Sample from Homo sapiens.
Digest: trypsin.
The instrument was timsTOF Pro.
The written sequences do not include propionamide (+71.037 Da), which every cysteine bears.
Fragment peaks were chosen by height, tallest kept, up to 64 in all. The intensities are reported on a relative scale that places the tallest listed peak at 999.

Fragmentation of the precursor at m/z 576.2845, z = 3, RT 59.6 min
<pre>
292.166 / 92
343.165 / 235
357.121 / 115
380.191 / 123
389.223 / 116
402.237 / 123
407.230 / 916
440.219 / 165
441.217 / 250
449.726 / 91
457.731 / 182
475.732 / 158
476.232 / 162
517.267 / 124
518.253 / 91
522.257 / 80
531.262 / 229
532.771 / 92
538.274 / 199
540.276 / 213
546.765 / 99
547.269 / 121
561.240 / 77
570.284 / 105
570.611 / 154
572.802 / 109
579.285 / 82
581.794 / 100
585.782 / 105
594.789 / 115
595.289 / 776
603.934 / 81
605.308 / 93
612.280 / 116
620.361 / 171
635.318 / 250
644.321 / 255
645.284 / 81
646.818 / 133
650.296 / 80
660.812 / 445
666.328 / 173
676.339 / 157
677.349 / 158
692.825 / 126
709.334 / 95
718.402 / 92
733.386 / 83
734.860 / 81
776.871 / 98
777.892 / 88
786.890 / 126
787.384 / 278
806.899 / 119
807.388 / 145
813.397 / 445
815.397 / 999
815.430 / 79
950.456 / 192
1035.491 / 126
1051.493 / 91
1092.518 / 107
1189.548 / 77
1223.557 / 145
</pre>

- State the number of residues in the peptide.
  15 residues long.

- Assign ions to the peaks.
  y3 +PYK (407.230), y4 +M (538.274), y5 +Q (666.328), y6 +F (813.397), y7 +H (950.456), y7 2+ (475.732), y8 +T (1051.493), y9 2+ +H (594.789), y10 2+ +V (644.321), y13 2+ +GID (786.890), y14 2+ +G (815.397), b5 (440.219), b7 +VH (676.339), b9 2+ +TH (457.731), b10 2+ +F (531.262), b11 2+ +Q (595.289), b12 2+ +M (660.812), b13 2+ +P (709.334), y2-H2O (292.166), y9-H2O 2+ (585.782), y10-H2O 2+ (635.318), y11-H2O 2+ (692.825), y13-H2O 2+ (777.892), b8-H2O 2+ (380.191), b10-H2O 2+ (522.257), precursor-H2O 3+ (570.284), precursor-NH3 3+ (570.611), y7 2+ isotope (476.232)

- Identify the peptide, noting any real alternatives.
  PGGIDVHTHFQMPYK
Probability correct: 99%

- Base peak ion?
  The ion observed at m/z 815.397 is y14 2+. It represents the last 14 residues (GGIDVHTHFQMPYK), charge 2+.

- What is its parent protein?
  Dihydropyrimidinase-related protein 3 (DPYSL3, Q14195), residues 67 to 81.

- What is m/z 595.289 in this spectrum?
  Peak m/z 595.289 -> b11 2+: the first 11 residues (PGGIDVHTHFQ), charge 2+.